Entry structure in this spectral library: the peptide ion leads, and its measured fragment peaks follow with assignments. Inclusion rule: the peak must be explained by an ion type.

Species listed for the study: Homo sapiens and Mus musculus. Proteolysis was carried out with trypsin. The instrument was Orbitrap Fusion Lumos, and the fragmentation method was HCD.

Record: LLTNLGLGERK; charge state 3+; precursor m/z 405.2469
    147.11: 14 y_1
    187.14: 7 internal LT-CO
    197.13: 5 internal LT-H2O
    199.18: 56 a_2
    200.14: 7 internal NL-CO
    215.14: 7 internal LT
    216.10: 45 internal TN
    227.18: 12 b_2
    228.13: 5 internal NL
    303.21: 8 y_2
    311.17: 9 internal LTN-H2O
    329.18: 12 internal LTN
    386.20: 5 internal TNLG
    386.74: 9 y_7++
    442.27: 5 b_4
    443.76: 7 y_8++
    485.77: 5 y_9-NH3++
    489.28: 52 y_4
    494.28: 30 y_9++
    541.82: 8 y_10-H2O++
    550.82: 9 y_10++
    602.36: 24 y_5
    659.38: 100 y_6
    772.47: 42 y_7
    886.51: 17 y_8
    987.56: 4 y_9
Conf.: secure, 99%

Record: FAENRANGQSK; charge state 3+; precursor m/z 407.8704
    147.11: 18 y_1
    173.09: 7 y_3-NH3++
    191.12: 42 a_2
    201.09: 4 internal AE
    216.13: 9 y_2-H2O
    219.11: 15 b_2
    234.14: 31 y_2
    419.22: 7 y_4
    437.73: 28 y_8++
    471.23: 6 internal AENR
    493.24: 14 y_9-H2O++
    493.74: 11 y_9-NH3++
    502.25: 51 y_9++
    528.76: 6 y_10-H2O++
    529.26: 12 y_10-NH3++
    533.27: 4 y_5
    537.77: 100 y_10++
    604.30: 7 y_6
Conf.: secure, 99%